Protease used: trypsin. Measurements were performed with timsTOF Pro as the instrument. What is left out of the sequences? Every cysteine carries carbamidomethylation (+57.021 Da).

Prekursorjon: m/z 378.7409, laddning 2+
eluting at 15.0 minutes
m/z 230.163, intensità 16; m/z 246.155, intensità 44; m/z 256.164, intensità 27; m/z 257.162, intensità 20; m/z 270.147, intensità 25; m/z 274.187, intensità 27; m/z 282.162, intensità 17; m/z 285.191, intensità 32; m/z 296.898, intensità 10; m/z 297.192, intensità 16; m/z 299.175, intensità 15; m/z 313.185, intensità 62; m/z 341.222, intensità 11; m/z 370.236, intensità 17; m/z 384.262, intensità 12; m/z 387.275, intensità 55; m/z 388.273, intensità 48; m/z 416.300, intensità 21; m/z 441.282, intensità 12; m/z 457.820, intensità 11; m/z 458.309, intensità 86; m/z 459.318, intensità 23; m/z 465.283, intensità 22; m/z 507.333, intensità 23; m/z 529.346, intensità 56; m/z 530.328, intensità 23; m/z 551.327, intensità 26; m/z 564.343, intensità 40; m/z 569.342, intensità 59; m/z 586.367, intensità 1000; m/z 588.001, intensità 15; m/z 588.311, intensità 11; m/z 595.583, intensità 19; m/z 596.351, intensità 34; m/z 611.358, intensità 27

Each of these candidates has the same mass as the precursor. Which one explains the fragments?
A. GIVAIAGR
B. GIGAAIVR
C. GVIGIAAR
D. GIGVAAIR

Option B, GIGAAIVR. b and y ions matched: 2 for A, 6 for B, 1 for C and 2 for D.

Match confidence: very strong
Interpreted peaks: 256.164 internal AAI; 257.162 y2-NH3; 274.187 y2; 299.175 b4; 313.185 internal IGAA; 387.275 y3; 441.282 y4-NH3; 458.309 y4; 465.283 b6-H2O; 529.346 y5; 569.342 y6-NH3; 586.367 y6